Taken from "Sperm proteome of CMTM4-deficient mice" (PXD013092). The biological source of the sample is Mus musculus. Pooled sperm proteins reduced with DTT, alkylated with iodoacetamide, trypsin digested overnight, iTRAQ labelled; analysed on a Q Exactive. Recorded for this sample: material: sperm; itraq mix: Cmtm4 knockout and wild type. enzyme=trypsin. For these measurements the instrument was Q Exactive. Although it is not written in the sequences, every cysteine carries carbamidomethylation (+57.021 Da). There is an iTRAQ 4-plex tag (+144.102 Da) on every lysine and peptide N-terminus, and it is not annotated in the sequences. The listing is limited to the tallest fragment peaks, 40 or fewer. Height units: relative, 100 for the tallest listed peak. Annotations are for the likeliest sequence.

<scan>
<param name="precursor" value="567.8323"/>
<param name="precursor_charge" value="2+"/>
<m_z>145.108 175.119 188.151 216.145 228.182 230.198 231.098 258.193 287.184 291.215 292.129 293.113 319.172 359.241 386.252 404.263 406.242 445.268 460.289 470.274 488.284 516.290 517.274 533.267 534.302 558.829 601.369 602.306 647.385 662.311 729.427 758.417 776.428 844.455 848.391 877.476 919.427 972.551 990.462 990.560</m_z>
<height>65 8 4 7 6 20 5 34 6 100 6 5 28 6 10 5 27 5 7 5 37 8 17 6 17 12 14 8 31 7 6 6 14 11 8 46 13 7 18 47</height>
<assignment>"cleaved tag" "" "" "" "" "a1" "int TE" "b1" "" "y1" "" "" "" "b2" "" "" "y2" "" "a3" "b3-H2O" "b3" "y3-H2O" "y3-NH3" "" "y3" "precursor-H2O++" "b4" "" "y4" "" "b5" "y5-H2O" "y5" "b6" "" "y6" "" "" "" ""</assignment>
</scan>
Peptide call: LTELQDK, 0.99
Mods: only the fixed ones | Elemental formula: C44[13C]6H87N11[15N]2O16 | Precursor mass error: -3.1 ppm | Bond coverage: 6 of 6 | Protein: Coiled-coil domain-containing protein 136 (Ccdc136, Q3TVA9) | Location: 541-547 | Taxon: Mus musculus | Measured neutral mass: 1133.650 Da | Order taken from the database: none